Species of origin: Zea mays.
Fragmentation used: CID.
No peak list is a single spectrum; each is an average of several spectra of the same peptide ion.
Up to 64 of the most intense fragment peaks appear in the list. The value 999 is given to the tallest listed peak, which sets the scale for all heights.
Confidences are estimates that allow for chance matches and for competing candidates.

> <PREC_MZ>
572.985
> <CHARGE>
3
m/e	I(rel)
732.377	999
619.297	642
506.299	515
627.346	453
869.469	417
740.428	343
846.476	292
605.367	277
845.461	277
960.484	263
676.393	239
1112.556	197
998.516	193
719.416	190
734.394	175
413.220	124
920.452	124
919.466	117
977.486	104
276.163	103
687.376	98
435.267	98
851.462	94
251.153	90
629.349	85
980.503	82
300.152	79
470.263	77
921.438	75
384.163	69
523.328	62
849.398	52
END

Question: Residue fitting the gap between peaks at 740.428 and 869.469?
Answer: Between the peaks lies a gap of 129.041, matching glutamate (E), for which the residue mass is 129.043.

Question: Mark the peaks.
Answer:
m/z 276.16: y2
m/z 413.22: y3
m/z 627.35: y5
m/z 740.43: y6
m/z 869.47: y7
m/z 998.52: y8
m/z 1112.56: y9
m/z 251.15: b2
m/z 435.27: b4
m/z 506.30: b5
m/z 605.37: b6
m/z 719.42: b7
m/z 977.49: b9
m/z 851.46: y7-H2O
m/z 980.50: y8-H2O
m/z 960.48: b9-NH3

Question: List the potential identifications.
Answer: HIALAVNEELTLHTR
Confidence: 99%

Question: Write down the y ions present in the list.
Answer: y2, y3, y5, y6, y7, y8 and y9.